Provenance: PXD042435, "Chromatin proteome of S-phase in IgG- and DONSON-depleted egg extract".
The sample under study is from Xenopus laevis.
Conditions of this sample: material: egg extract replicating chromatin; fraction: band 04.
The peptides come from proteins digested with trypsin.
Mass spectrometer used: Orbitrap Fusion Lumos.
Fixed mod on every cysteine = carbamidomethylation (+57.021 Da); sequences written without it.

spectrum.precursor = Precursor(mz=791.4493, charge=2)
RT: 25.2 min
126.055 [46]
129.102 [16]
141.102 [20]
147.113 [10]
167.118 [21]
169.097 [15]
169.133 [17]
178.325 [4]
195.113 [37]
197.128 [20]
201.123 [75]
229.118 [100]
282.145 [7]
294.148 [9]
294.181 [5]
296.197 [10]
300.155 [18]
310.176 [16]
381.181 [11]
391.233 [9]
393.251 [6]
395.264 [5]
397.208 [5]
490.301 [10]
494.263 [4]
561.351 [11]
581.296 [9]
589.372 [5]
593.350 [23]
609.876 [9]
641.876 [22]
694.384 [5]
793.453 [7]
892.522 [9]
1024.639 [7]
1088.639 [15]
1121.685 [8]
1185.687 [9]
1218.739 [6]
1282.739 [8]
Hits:
#1 DLAPPPVVVLSLSM[+15.9949]K 99%
Chemical formula: C72H124N16O21S
Residues whose order the peaks leave open: D1-L2, P6-V7
Matched peaks: [(229.118, "b2"), (201.123, "a2"), (195.113, "internal PP"), (593.350, "y11 2+"), (641.876, "y12 2+"), (167.118, "internal PP-CO"), (141.102, "internal AP-CO"), (197.128, "internal PV"), (300.155, "b3"), (169.133, "internal PV-CO"), (129.102, "y1-H2O"), (169.097, "internal AP"), (1088.639, "b11"), (561.351, "y11-CH4SO 2+"), (381.181, "y3"), (296.197, "internal PVV"), (147.113, "y1"), (490.301, "internal PPPVV"), (294.148, "y2"), (391.233, "internal PPPV"), (609.876, "y12-CH4SO 2+"), (1185.687, "y11"), (581.296, "y5"), (892.522, "y8"), (1282.739, "y12"), (282.145, "b3-H2O"), (793.453, "y7"), (1024.639, "y10-CH4SO"), (1218.739, "y12-CH4SO"), (393.251, "internal PPVV"), (694.384, "y6"), (589.372, "internal PPPVVV"), (294.181, "internal PPV"), (395.264, "internal PVVV"), (397.208, "b4"), (494.263, "b5")]